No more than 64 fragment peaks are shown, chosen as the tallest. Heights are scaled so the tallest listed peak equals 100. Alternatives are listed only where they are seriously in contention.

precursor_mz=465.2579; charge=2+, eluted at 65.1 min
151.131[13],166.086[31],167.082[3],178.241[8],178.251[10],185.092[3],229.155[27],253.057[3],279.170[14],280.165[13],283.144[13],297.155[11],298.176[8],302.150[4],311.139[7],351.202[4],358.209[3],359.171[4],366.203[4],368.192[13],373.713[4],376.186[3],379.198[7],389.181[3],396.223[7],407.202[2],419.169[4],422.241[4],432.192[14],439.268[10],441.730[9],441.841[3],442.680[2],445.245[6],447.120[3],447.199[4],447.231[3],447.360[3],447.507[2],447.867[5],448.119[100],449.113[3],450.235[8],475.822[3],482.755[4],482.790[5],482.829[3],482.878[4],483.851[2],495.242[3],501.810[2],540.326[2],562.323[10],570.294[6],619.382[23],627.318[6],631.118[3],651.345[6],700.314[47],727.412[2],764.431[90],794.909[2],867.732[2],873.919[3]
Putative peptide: APAQVPSLF
ID confidence: firm, 98%
Calculated monoisotopic mass: 928.5018 Da | Error: -0.6 ppm | Intensity explained: 35% | Backbone bonds with an ion: 4 of 8 | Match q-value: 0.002 | Neutral mass: 928.501 Da | Order not shown by the fragments: A1-Q4, V5-P6
Fragment assignments: {"y1": 166.086, "y2": 279.170, "int(PSL-H2O)": 280.165, "int(PAQ)": 297.155, "int(PSL)": 298.176, "y3": 366.203, "b4": 368.192, "int(PAQV)": 396.223, "y4-H2O": 445.245, "b5-NH3": 450.235, "y5": 562.323, "b7": 651.345, "b8": 764.431}
Likely interfering peptide: GPFGPPM(+15.99)PL, charge 2, m/z 464.73; its peaks: y2 229.155, b3 302.150, b4 359.171, y5 570.294, y6 627.318, b7 700.314

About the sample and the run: Sample species: Homo sapiens. Experimental condition: material: CD34-enriched hematopoietic progenitor cells from mobilized blood; clinical group: benign (no hematological malignancy); extract: HLA class I peptides (W6/32 immunoaffinity); method: nano-LC-MS/MS, Orbitrap Fusion Lumos, CID, positive. Sample preparation did not include digestion with a protease. The fragmentation method was CID.